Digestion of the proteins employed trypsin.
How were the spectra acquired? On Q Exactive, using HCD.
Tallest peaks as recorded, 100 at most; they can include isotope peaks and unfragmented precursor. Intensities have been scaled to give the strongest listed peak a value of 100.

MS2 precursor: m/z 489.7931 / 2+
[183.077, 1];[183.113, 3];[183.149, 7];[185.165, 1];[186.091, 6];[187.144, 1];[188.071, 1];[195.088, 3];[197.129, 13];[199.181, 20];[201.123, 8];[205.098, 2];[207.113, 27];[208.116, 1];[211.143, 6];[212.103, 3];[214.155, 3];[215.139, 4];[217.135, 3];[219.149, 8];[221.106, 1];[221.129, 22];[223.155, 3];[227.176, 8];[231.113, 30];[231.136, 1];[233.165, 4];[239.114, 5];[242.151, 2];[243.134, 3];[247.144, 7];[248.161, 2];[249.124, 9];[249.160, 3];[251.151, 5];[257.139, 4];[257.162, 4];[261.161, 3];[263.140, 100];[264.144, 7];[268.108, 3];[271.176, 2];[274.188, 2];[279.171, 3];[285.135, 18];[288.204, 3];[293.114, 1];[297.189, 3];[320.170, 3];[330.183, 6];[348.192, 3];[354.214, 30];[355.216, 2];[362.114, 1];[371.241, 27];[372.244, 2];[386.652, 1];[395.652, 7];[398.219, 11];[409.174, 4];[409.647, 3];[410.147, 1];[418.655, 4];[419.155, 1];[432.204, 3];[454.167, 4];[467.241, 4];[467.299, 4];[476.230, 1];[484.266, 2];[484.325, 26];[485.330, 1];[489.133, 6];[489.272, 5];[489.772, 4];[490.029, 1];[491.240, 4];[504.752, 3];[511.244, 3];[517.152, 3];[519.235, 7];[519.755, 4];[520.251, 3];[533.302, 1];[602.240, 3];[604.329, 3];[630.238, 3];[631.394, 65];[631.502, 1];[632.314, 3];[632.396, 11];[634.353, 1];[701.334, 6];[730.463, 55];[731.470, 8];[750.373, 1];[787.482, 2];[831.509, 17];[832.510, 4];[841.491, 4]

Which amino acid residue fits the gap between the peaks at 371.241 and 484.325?
Spacing 113.084 -> leucine or isoleucine (L/I), residue mass 113.084.

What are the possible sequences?
FTVFLPVR 0.99

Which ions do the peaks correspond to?
- TV-H2O internal, 183.11
- LP-CO internal, 183.15
- PV internal, 197.13
- TV internal, 201.12
- LP internal, 211.14
- VF-CO internal, 219.15
- a2+, 221.13
- b2-H2O+, 231.11
- FL-CO internal, 233.17
- VF internal, 247.14
- b2+, 249.12
- y2-NH3+, 257.16
- FL internal, 261.16
- y2+, 274.19
- b3-H2O+, 330.18
- b3+, 348.19
- y3-NH3+, 354.21
- y3-NH3+ iso1, 355.22
- y3+, 371.24
- y3+ iso1, 372.24
- y4-NH3+, 467.30
- y4+, 484.33
- y4+ iso1, 485.33
- y5+, 631.39
- y5+ iso1, 632.40
- y6+, 730.46
- y6+ iso1, 731.47
- y7+, 831.51
- y7+ iso1, 832.51

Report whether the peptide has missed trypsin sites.
Missed cleavages: none.

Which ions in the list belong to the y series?
y2, y3, y4, y5, y6 and y7.

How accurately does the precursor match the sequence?
The m/z calculates to 489.7922, so the error is +1.8 ppm.

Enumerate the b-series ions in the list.
b2 and b3.